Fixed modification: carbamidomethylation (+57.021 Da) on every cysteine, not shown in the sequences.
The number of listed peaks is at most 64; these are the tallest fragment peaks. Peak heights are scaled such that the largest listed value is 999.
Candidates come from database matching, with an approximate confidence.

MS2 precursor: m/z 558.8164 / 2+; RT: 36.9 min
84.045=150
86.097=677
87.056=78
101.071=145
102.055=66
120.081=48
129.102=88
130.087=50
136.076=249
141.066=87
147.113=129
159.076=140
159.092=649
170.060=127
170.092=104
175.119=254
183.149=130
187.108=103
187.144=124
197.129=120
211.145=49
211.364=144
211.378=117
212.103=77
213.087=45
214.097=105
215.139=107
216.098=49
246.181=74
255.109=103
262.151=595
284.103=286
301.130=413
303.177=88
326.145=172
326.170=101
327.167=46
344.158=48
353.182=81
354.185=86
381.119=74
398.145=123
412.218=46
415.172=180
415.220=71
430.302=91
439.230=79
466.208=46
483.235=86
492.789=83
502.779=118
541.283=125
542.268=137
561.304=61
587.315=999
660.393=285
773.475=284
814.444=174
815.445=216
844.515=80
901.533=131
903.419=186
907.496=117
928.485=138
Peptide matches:
#1 GGTGALTEALVK - secure, 99%
Mods: none
Molecular formula: C48H85N13O17
Theoretical neutral mass: 1115.6186 Da
Mass error: -0.4 ppm
Explained intensity: 27%
Cleavages seen: 7 of 11
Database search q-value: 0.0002
Protein match: Pyridine nucleotide-disulfide oxidoreductase domain-containing protein 2 (crtO, Q55808)
Taxon: Synechocystis sp.
Neutral mass: 1115.618 Da
Fragment matches: imm. E-H2O (84.045); imm. L/I (86.097); a2 (87.056); imm. E (102.055); y1-H2O (129.102); y1-NH3 (130.087); y1 (147.113); b3 (216.098); y2 (246.181); b4-H2O (255.109); b5-H2O (326.145); b5 (344.158); int(ALTE) (415.220); y4 (430.302); b6-H2O (439.230); y10-H2O++ (492.789); y6 (660.393); y7 (773.475); y8 (844.515); y9 (901.533)

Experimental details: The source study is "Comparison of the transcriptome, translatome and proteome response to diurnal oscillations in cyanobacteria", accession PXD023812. Sample source (organism): Synechocystis sp. PCC 6803 substr. GT-I. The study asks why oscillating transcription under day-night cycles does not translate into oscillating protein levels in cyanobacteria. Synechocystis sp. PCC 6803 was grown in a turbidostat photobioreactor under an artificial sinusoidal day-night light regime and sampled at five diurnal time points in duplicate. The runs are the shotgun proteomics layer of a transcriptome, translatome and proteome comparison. Experimental condition: strain: PCC 6803 substrain GT-I; material: cells; medium: BG-11; setting: turbidostat photobioreactor, artificial day-night light regime, 7% CO2. enzyme=trypsin. Which instrument and fragmentation? Q Exactive HF and HCD.